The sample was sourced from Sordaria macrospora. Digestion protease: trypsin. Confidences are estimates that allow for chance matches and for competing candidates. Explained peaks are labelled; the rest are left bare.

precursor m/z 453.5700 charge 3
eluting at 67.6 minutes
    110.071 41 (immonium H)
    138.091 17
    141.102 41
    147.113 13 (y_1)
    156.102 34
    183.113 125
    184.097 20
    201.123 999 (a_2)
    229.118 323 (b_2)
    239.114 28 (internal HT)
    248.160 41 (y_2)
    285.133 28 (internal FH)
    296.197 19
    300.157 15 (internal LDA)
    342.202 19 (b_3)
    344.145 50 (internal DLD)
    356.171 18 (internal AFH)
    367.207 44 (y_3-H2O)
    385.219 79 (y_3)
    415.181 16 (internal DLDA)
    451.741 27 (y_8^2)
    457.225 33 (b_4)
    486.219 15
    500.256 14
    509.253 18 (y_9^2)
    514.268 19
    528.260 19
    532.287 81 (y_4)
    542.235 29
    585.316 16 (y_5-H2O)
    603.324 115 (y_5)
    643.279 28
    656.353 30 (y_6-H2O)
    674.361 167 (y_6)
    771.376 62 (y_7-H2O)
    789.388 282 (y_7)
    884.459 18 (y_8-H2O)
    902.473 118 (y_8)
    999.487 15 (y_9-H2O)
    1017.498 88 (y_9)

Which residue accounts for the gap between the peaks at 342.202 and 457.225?
It works out to 115.023, which fits aspartate (D) (residue mass 115.027).

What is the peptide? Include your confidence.
DLLDLDAAFHTK
How sure: 99%
Also possible: none in contention

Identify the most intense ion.
That's a_2 at m/z 201.123, in other words the first 2 residues (DL), charge 1+, minus CO.

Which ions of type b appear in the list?
b2, b3 and b4.

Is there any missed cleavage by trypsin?
Count: 0.

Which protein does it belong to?
Protein kinase domain-containing protein (SMACR_02970, A0A8S9A330), residues 104 to 115.